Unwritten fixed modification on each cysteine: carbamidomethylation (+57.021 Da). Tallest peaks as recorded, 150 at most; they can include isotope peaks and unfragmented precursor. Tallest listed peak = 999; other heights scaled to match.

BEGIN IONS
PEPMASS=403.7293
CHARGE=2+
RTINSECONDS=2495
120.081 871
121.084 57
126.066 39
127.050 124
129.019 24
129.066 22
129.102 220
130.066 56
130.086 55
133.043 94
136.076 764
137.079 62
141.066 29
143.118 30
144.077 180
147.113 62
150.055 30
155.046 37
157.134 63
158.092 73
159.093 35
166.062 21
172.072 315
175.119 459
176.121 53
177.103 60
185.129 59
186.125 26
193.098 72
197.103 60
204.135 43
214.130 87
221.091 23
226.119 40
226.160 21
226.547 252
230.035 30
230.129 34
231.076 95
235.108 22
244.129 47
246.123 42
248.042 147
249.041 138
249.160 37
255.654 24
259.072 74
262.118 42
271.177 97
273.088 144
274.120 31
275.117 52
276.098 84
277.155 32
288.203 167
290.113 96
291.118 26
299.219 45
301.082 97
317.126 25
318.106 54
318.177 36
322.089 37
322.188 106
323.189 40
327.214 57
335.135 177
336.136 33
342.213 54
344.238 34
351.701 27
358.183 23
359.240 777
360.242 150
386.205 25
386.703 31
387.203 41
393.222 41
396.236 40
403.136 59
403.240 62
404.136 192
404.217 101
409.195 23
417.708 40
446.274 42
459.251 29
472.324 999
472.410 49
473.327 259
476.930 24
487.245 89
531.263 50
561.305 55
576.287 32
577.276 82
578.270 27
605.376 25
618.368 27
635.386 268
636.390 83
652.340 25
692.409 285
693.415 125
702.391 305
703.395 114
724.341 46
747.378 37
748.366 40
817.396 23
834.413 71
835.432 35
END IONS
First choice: NGYLALR - high, 99%
Mods: none | Molecular formula: C36H59N11O10 | Calculated mass: 805.4446 Da | Precursor error: -0.7 ppm | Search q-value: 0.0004 | Stretches of unproven order: none
Peaks accounted for:
* 175.119 = y1
* 288.203 = y2
* 359.240 = y3
* 472.324 = y4
* 635.386 = y5
* 692.409 = y6
* 172.072 = b2
* 335.135 = b3
* 158.092 = y1-NH3
* 271.177 = y2-NH3
* 342.213 = y3-NH3
* 155.046 = b2-NH3
* 317.126 = b3-H2O
* 318.106 = b3-NH3
* 144.077 = a2
* 157.134 = int(LA-CO)
* 185.129 = int(LA)
* 193.098 = int(GY-CO)
* 221.091 = int(GY)
* 249.160 = int(YL-CO)
* 277.155 = int(YL)
* 136.076 = imm. Y
* 137.079 = imm. Y isotope
* 176.121 = y1 isotope
* 336.136 = b3 isotope
* 360.242 = y3 isotope
* 473.327 = y4 isotope
* 636.390 = y5 isotope
* 693.415 = y6 isotope

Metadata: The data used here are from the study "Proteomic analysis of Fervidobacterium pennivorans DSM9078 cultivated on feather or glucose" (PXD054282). Organism: Fervidobacterium pennivorans DSM 9078. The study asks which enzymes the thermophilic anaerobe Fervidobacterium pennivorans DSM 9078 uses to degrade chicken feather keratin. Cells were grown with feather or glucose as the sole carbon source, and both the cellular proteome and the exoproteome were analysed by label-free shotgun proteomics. Conditions of this sample: strain: DSM 9078; genome: CP003260. Proteins were subjected to digestion with trypsin. Acquired on Orbitrap Exploris 480.